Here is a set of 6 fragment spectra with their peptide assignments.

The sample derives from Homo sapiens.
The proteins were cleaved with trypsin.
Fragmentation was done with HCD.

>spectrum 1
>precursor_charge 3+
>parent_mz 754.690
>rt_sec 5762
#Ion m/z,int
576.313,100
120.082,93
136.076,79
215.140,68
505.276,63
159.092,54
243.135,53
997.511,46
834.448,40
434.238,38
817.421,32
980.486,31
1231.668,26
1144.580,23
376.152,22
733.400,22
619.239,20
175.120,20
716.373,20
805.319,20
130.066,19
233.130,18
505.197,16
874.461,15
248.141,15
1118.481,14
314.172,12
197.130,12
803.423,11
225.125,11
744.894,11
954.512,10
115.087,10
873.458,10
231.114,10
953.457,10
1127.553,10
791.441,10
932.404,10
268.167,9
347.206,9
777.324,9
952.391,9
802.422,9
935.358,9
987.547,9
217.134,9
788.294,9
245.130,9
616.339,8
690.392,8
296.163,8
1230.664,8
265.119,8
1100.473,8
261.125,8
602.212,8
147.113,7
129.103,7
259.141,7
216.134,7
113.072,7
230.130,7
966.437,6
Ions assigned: [(175.12, "y1 +R"), (347.21, "y3 +TA"), (434.24, "y4 +S"), (505.28, "y5 +A"), (576.31, "y6 +A"), (733.40, "y7 +R(cit)"), (834.45, "y8 +T"), (997.51, "y9 +Y"), (1144.58, "y10 +F"), (243.14, "b2 +EL"), (314.17, "b3 +A"), (932.40, "b8"), (1118.48, "b9 +W"), (716.37, "y7-NH3"), (817.42, "y8-NH3"), (980.49, "y9-NH3"), (1127.55, "y10-NH3"), (966.44, "y16-NH3^2"), (225.13, "b2-H2O"), (296.16, "b3-H2O"), (1100.47, "b9-H2O"), (215.14, "a2"), (233.13, "int. PY-CO"), (259.14, "int. TR(cit)"), (261.13, "int. PY"), (265.12, "int. YT"), (376.15, "int. PYD"), (505.20, "int. PYDE"), (619.24, "int. PYDEN"), (805.32, "int. PYDENW"), (120.08, "immonium F"), (136.08, "immonium Y"), (159.09, "immonium W")]
Top candidate: ELAPYDENWFYTR(cit)AASTAR
P(correct): 0.99
Also possible: n/a

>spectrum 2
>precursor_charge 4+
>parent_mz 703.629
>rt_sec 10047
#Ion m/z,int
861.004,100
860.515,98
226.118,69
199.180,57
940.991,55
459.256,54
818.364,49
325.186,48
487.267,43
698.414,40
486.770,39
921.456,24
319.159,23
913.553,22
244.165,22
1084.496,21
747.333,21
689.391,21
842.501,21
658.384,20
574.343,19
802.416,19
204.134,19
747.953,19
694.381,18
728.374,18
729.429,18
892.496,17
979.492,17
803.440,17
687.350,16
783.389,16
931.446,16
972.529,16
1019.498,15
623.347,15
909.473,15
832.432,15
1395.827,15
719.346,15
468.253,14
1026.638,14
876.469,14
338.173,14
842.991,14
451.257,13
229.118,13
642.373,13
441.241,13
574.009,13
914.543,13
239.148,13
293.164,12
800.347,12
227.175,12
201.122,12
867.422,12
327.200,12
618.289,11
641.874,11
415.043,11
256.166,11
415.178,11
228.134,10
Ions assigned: [(459.26, "y4"), (658.38, "y6 +AK"), (729.43, "y7 +A"), (842.50, "y8 +L"), (913.55, "y9 +A"), (1026.64, "y10 +L"), (641.87, "y13^2 +NAA"), (1395.83, "y14 +I"), (698.41, "y14^2"), (747.95, "y15^2 +V"), (860.52, "y17^2 +PQ"), (574.01, "y17^3"), (618.29, "b6"), (747.33, "b7 +E"), (818.36, "b8 +A"), (931.45, "b9 +L"), (441.24, "y4-H2O"), (800.35, "b8-H2O"), (256.17, "int. AAL"), (325.19, "int. PQV"), (327.20, "int. VIN"), (623.35, "int. PQVINA"), (574.34, "y17^3 13C"), (642.37, "y13^2 13C")]
Top candidate: MSASQLEALC(cam)PQVINAALALAAKPQSK via the M+1 peak
P(correct): 0.90
Also possible: n/a

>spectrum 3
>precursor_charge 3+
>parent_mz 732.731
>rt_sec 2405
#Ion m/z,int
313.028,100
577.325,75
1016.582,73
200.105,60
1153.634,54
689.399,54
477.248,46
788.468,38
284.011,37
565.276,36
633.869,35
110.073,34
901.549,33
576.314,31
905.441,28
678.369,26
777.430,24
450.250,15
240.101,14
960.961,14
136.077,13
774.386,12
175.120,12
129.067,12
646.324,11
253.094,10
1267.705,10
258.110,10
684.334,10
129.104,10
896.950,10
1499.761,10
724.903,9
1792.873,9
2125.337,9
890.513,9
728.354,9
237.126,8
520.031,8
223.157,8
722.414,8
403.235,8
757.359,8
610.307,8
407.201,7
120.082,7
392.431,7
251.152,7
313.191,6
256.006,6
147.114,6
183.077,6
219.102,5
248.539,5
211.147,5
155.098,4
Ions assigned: [(175.12, "y1 +R"), (477.25, "y5"), (576.31, "y6 +V"), (689.40, "y7 +L"), (788.47, "y8 +V"), (901.55, "y9 +I"), (1016.58, "y10 +D"), (1153.63, "y11 +H"), (577.33, "y11^2"), (633.87, "y12^2 +I"), (223.16, "int. IH-CO"), (251.15, "int. IH"), (253.09, "int. HD"), (110.07, "immonium H")]
Top candidate: (ac)-DAKMDKAKIHDIVLVGGSTR
P(correct): 0.90
Also possible: n/a

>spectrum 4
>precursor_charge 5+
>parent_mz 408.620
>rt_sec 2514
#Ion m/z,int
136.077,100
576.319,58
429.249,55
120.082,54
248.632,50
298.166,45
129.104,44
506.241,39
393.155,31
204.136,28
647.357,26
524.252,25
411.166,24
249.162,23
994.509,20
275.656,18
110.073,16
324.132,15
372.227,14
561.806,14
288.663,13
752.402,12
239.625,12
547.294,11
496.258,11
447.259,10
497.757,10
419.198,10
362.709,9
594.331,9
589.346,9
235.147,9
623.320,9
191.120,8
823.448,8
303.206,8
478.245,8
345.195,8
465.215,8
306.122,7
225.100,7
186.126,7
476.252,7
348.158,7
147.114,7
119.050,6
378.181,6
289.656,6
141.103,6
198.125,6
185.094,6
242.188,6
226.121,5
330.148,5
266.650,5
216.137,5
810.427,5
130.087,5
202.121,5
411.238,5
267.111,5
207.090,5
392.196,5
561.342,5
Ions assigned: [(147.11, "y1 +K"), (204.14, "y2 +G"), (303.21, "y3 +V"), (447.26, "y5 +GS"), (594.33, "y6 +F"), (324.13, "b3 +GEH"), (411.17, "b4 +S"), (524.25, "b5 +I"), (623.32, "b6 +V"), (129.10, "y1-H2O"), (130.09, "y1-NH3"), (186.13, "y2-H2O"), (372.23, "y4-H2O"), (429.25, "y5-H2O"), (576.32, "y6-H2O"), (288.66, "y6-H2O^2"), (647.36, "y7-H2O"), (810.43, "y8-H2O"), (994.51, "y10-H2O"), (497.76, "y10-H2O^2"), (561.81, "y11-H2O^2"), (306.12, "b3-H2O"), (393.16, "b4-H2O"), (506.24, "b5-H2O"), (496.26, "a5"), (185.09, "int. PS"), (207.09, "int. HS-H2O"), (225.10, "int. HS"), (242.19, "int. LK"), (267.11, "int. EH"), (330.15, "int. PSY-H2O"), (348.16, "int. PSY"), (419.20, "int. PSYA"), (476.25, "int. KPSY"), (110.07, "immonium H"), (120.08, "immonium F"), (136.08, "immonium Y")]
Top candidate: GEHSIVYLKPSYAFGSVGK
P(correct): 0.99
Also possible: n/a

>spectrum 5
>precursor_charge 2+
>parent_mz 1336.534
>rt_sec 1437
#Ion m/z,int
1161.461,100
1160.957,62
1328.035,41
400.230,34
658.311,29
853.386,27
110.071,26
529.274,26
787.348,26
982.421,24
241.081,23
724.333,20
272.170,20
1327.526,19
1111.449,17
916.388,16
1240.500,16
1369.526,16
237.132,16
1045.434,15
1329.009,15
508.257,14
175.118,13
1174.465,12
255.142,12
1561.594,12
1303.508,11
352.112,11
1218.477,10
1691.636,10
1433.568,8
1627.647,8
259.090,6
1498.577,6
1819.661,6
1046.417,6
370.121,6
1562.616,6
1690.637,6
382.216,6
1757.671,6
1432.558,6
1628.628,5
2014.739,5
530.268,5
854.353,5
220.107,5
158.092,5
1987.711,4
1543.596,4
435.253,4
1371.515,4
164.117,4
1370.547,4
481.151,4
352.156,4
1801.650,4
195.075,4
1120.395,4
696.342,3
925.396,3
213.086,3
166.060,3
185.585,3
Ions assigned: [(175.12, "y1 +R"), (272.17, "y2 +P"), (400.23, "y3 +Q"), (529.27, "y4 +E"), (658.31, "y5 +E"), (787.35, "y6 +E"), (916.39, "y7 +E"), (1045.43, "y8 +E"), (1174.47, "y9 +E"), (1303.51, "y10 +E"), (1432.56, "y11 +E"), (1561.59, "y12 +E"), (1690.64, "y13 +E"), (1819.66, "y14 +E"), (1160.96, "y18^2"), (1218.48, "y19^2 +D"), (237.13, "b2 +VH"), (352.16, "b3 +D"), (508.26, "b4 +R"), (724.33, "b6 +SE"), (853.39, "b7 +E"), (982.42, "b8 +E"), (1111.45, "b9 +E"), (1240.50, "b10 +E"), (1369.53, "b11 +E"), (1498.58, "b12 +E"), (1627.65, "b13 +E"), (2014.74, "b16 +EEE"), (158.09, "y1-NH3"), (255.14, "y2-NH3"), (382.22, "y3-H2O"), (1543.60, "y12-H2O"), (1801.65, "y14-H2O"), (1327.53, "parent-H2O^2"), (1328.04, "parent-NH3^2"), (241.08, "int. EE-H2O"), (259.09, "int. EE"), (110.07, "immonium H"), (1161.46, "y18^2 13C"), (1433.57, "y11 13C"), (1691.64, "y13 13C")]
Top candidate: VHDRSEEEEEEEEEEEEEQPR
P(correct): 0.99
Also possible: n/a

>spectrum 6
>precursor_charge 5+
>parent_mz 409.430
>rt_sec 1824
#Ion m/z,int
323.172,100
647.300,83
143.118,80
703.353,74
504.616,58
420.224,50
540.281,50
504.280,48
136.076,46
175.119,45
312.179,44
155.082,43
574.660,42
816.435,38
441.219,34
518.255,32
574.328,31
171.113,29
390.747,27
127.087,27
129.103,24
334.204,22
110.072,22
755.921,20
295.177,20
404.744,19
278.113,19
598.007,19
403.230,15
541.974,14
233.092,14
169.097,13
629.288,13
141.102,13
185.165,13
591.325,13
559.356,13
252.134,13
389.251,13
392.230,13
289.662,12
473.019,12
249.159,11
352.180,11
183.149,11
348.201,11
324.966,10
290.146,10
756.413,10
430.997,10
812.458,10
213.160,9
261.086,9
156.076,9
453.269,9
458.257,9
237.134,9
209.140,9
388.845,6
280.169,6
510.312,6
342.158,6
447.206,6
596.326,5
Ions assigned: [(175.12, "y1 +R"), (312.18, "y2 +H"), (441.22, "y3 +E"), (703.35, "y5 +YV"), (352.18, "y5^2"), (816.44, "y6 +L"), (458.26, "y7^2 +V"), (755.92, "y12^2"), (504.28, "y12^3"), (812.46, "y13^2 +L"), (541.97, "y13^3"), (574.33, "y14^3 +P"), (598.01, "y15^3 +A"), (155.08, "b2 +PG"), (252.13, "b3 +P"), (323.17, "b4 +A"), (420.22, "b5 +P"), (127.09, "a2"), (295.18, "a4"), (392.23, "a5"), (141.10, "int. PA-CO"), (169.10, "int. PA"), (185.17, "int. VL-CO"), (209.14, "int. HV-CO"), (213.16, "int. VL"), (237.13, "int. HV"), (110.07, "immonium H"), (136.08, "immonium Y"), (504.62, "y12^3 13C"), (574.66, "y14^3 13C")]
Top candidate: PGPAPLSSRKHVLYVEHR
P(correct): 0.99
Also possible: n/a